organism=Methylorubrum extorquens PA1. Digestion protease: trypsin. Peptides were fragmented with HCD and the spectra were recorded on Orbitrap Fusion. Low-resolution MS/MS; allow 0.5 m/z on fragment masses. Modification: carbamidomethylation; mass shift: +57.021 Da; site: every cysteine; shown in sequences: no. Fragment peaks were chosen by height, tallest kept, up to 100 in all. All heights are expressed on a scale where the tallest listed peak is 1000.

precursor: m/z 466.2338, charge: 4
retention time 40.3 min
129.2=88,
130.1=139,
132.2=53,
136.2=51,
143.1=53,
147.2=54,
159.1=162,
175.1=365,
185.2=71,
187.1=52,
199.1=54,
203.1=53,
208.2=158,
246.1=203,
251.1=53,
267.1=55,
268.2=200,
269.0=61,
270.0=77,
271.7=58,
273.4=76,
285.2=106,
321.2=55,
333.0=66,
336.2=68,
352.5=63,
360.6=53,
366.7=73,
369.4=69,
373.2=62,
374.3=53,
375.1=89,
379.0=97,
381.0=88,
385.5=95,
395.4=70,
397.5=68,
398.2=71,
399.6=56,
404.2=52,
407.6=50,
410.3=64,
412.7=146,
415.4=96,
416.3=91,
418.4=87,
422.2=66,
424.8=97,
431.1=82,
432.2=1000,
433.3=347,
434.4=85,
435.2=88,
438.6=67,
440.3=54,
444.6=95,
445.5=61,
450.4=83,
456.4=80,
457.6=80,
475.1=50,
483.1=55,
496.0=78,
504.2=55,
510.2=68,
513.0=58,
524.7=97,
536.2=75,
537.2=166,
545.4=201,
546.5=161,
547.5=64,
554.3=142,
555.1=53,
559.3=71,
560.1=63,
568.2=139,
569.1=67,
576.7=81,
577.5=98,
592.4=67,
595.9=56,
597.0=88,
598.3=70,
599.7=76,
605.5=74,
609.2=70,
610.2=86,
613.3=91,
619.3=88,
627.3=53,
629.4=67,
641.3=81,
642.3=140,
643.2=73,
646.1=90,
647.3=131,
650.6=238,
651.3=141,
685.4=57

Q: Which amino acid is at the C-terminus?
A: Arginine (R).

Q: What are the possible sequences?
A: {"QRPGDNKWSM[Oxidation]TIWAR": "very strong, 99%"}

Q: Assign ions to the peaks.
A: immonium W (159.1), y1 (175.1), y2 (246.1), b2-H2O (267.1), b2-NH3 (268.2), b2 (285.2), y3 (432.2), y3 M+1 (433.3), y4 (545.4), b5 (554.3), b6-NH3 (651.3)

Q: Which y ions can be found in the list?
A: y1, y2, y3 and y4.

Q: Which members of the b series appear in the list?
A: b2 and b5.

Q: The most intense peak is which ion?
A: m/z 432.2 is y3: the last 3 residues (WAR), charge 1+.

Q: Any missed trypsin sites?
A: 1 left uncut: after K7.